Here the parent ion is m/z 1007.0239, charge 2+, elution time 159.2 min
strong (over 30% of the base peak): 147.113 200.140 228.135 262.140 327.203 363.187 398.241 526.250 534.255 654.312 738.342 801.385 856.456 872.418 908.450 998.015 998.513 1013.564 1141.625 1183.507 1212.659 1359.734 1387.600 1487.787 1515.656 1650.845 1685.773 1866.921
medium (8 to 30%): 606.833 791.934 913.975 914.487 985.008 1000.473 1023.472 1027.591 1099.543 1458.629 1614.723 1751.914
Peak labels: {"147.113": "y1", "200.140": "internal VQ-CO", "228.135": "internal VQ", "262.140": "y2", "363.187": "y3", "526.250": "y4", "606.833": "b11²⁺", "654.312": "y5", "791.934": "y13²⁺", "801.385": "y6", "856.456": "y14²⁺", "872.418": "y7", "913.975": "y15²⁺", "914.487": "b8", "998.015": "precursor-H2O²⁺", "998.513": "precursor-NH3²⁺", "1000.473": "y8", "1013.564": "b9", "1099.543": "y9", "1141.625": "b10", "1212.659": "b11", "1359.734": "b12", "1487.787": "b13", "1650.845": "b14", "1751.914": "b15", "1866.921": "b16"}
Putative peptide: SVDETLRLVQAFQYTDK [near certain, 99%]
Modified residues: none; Molecular formula: C89H141N23O30; Calculated monoisotopic mass: 2012.0215 Da; Mass error: +5.8 ppm; Share of listed intensity explained: 65%; Backbone bonds with an ion: 12 of 16; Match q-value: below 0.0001; Observed mass: 2012.033 Da

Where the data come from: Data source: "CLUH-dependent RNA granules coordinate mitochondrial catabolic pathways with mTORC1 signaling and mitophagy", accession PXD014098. Species sampled: Mus musculus. Conditions of this sample: material: primary hepatocytes; genotype: liver-specific Cluh knockout. Digestion was done with trypsin. For these measurements the instrument was Q Exactive and fragmentation was done by HCD.